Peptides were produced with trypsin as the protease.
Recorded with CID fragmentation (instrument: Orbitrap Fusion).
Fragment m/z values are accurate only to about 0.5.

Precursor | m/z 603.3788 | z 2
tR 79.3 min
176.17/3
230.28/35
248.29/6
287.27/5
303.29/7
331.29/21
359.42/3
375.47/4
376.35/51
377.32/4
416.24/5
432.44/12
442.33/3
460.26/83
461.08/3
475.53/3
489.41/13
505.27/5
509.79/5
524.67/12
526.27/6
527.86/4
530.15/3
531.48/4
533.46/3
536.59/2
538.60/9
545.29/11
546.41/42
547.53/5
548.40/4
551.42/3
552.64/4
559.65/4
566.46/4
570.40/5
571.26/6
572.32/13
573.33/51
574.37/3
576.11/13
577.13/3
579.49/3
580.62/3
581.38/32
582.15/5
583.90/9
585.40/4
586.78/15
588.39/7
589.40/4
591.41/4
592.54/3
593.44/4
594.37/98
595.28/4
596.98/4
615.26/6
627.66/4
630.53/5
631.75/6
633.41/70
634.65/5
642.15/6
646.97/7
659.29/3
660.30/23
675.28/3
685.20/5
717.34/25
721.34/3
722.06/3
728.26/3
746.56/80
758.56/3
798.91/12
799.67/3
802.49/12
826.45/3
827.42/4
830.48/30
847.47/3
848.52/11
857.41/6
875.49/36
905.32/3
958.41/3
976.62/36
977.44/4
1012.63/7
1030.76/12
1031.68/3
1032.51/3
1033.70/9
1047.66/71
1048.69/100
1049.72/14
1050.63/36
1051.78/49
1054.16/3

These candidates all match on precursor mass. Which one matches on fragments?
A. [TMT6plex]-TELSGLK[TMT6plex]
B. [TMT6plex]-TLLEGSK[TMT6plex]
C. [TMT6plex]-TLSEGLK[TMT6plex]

Answer: A
b and y ion matches: 12 for A, 4 for B and 10 for C.

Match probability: 0.99
Assigned peaks:
- y1+, 376.35
- y2+, 489.41
- y3+, 546.41
- y4+, 633.41
- y5+, 746.56
- y6+, 875.49
- b1+, 331.29
- b2+, 460.26
- b3+, 573.33
- b4+, 660.30
- b5+, 717.34
- b6+, 830.48
- b2-H2O+, 442.33
- a1+, 303.29
- a2+, 432.44
- a3+, 545.29
- a6+, 802.49
- prec-H2O++, 594.37
- y1+ isotope, 377.32
- b2+ isotope, 461.08
- y3+ isotope, 547.53
- b3+ isotope, 574.37